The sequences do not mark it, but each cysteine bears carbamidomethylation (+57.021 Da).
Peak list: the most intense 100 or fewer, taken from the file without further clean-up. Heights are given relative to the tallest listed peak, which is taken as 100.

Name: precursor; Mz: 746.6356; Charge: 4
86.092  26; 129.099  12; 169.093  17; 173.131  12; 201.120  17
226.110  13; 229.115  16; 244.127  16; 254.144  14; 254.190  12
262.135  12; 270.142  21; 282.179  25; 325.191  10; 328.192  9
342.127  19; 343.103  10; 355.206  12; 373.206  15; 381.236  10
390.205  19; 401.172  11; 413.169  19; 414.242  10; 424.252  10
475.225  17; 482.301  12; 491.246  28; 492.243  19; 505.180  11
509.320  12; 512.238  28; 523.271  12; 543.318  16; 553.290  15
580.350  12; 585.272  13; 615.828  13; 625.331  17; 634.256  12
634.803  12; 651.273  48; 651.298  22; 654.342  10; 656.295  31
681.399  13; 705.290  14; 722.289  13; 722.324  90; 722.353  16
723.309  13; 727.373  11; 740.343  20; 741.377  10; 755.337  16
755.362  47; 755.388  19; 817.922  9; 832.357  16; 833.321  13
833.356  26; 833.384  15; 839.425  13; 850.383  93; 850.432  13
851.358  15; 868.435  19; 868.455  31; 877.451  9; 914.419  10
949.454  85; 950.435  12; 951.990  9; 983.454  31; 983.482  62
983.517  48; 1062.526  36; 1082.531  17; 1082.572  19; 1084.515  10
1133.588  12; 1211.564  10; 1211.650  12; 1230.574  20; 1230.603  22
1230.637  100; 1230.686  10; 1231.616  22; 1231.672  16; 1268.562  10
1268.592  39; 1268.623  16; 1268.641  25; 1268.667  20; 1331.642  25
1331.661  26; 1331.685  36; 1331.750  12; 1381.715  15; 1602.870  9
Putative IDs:
  DKPEDAVLDVQ(+0.98)GIATVTPAIVQACTQDK - fairly confident
Calculated monoisotopic mass: 2982.4856 Da
Precursor mass error: +9.3 ppm
Explained intensity: 49%
Bond coverage: 18 of 27
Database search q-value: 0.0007
Protein's organism: Escherichia coli
Peak assignments:
y7	850.383
y6	722.324
y8	949.454
b9	983.482
y5	651.273
b7	755.362
b12	1268.592
y9	1062.526
b6	656.295
int(PEDAV)	512.238
y4	491.246
y7-NH3	833.356
y12	1331.661
int(PAI)	282.179
y11	1230.603
y11 isotope	1231.616
int(TPA)	270.142
b9 2+	492.243
int(PEDA)	413.169
int(PED)	342.127
y3	390.205
b8	868.435
b10	1082.531
y8 2+	475.225
b2	244.127
y7-H2O	832.357
int(ATVT)	373.206
y6-NH3	705.290
b8-H2O	850.432
b12 2+	634.803
y2	262.135
int(PAIVQA)	580.350
y5-NH3	634.256
b11	1211.564
b16-H2O 2+	817.922
b17 2+	877.451

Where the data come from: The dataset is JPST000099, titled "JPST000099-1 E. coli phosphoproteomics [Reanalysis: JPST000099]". organism=Escherichia coli. The digestion used trypsin. Acquisition instrument: TripleTOF 5600.